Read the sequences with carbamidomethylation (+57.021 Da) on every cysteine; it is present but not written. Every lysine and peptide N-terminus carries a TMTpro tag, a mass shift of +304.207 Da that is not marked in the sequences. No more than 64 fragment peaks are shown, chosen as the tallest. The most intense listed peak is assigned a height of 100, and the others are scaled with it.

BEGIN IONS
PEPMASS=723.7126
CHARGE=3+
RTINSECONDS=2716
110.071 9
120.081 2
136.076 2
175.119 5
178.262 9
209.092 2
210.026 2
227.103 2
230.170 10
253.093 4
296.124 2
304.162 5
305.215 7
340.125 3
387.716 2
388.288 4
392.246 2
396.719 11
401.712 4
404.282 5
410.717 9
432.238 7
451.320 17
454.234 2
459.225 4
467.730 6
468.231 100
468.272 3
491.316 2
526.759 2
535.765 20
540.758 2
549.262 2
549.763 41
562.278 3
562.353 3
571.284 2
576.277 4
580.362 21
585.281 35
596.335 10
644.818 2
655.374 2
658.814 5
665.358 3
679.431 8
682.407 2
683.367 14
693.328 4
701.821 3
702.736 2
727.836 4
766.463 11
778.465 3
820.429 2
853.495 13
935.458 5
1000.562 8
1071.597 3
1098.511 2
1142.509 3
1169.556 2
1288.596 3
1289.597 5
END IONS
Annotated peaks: 451.320 y1; 580.362 y2; 679.431 y3; 766.463 y4; 853.495 y5; 1000.562 y6; 1071.597 y7; 596.335 b2; 683.367 b3; 820.429 b4; 410.717 b4++; 935.458 b5; 468.231 b5++; 1098.511 b6; 549.763 b6++; 1169.556 b7; 585.281 b7++; 658.814 b8++; 562.353 y2-H2O; 665.358 b3-H2O; 401.712 b4-H2O++; 459.225 b5-H2O++; 540.758 b6-H2O++; 576.277 b7-H2O++; 693.328 b9-H2O++; 655.374 a3; 253.093 internal HD; 340.125 internal SHD; 110.071 Imm-H; 120.081 Imm-F; 136.076 Imm-Y; 305.215 whole tag
Proposed peptide: YQSHDYAFSSVEK
Est. probability: 0.99
Chemical formula: C86[13C]14H147N19[15N]4O30 | Explained intensity: 72% | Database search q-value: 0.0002 | From protein: Prenylcysteine oxidase 1 (Pcyox1, Q9CQF9) | Taxon: Mus musculus | Observed mass: 2168.116 Da | Order not fixed by the main ion series: Y1-Q2

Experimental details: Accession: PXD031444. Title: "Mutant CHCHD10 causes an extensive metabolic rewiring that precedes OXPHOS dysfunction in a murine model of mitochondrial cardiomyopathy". The sample originates from Mus musculus. Sample conditions: material: heart. Proteins were subjected to digestion with trypsin. The instrument in this experiment was Orbitrap Fusion Lumos; ions were fragmented by HCD.